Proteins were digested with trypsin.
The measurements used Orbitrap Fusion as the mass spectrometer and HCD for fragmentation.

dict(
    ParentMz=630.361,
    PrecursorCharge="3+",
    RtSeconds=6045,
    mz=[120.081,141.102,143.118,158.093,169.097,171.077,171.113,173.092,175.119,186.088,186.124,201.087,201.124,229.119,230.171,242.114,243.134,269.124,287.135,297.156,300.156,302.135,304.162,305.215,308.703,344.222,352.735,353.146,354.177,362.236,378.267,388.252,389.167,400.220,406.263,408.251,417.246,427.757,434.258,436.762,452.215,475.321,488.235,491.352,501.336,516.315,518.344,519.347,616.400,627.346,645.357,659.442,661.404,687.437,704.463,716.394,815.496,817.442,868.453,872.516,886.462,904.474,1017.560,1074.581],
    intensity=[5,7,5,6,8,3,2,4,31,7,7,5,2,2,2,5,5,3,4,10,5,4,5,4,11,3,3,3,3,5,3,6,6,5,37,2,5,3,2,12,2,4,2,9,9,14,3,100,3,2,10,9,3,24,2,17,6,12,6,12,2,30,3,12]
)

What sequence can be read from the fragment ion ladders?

Since the precursor at m/z 630.361 has charge 3+, its neutral mass is 1888.061 Da.

y ions read from the C-terminal end; the starting point is water plus a proton (19.018):
y1 175.119: +156.101 = R
y2 304.162: +129.043 = E
y3 417.246: +113.084 = L/I
y4 516.315: +99.069 = V
y5 645.357: +129.042 = E
y6 716.394: +71.037 = A
y7 817.442: +101.048 = T
y8 904.474: +87.032 = S
y9 1017.560: +113.086 = L/I
y10 1074.581: +57.021 = G
Step from the last y ion to MH+: 814.49 = an unassigned stretch

b series, reading in from the N-terminus, initial value a proton (1.007):
b1 406.263: +405.256 = T with the terminal +304.21
b2 519.347: +113.084 = L/I
b3 616.400: +97.053 = P
b4 687.437: +71.037 = A
b5 815.496: +128.059 = Q
b6 872.516: +57.020 = G

Answer: the peptide is (+304.21)-TLPAQGLSTAEVLER, with calculated mass 1888.059 Da. The ladders do not distinguish L from I.

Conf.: confident
Annotation:
ion	m/z
y1 +R	175.119
y2 +E	304.162
y3 +L	417.246
y4 +V	516.315
y5 +E	645.357
y6 +A	716.394
y7 +T	817.442
y8 +S	904.474
y9 +L	1017.560
y10 +G	1074.581
b1 +(+304.21)-T	406.263
b2 +L	519.347
b3 +P	616.400
b4 +A	687.437
b5 +Q	815.496
b6 +G	872.516
y1-NH3	158.093
y2-NH3	287.135
y3-NH3	400.220
y5-H2O	627.346
y8-H2O	886.462
b2-H2O	501.336
a1	378.267
a2	491.352
a4	659.442
internal PA-CO	141.102
internal GL-CO	143.118
internal PA	169.097
internal GL	171.113
internal TA	173.092
internal QG	186.088
internal AE	201.087
internal LS	201.124
internal EV	229.119
internal LE	243.134
internal PAQ	297.156
internal AEV	300.156
internal TAE	302.135
internal PAQG	354.177
internal STAE	389.167
tag ion	305.215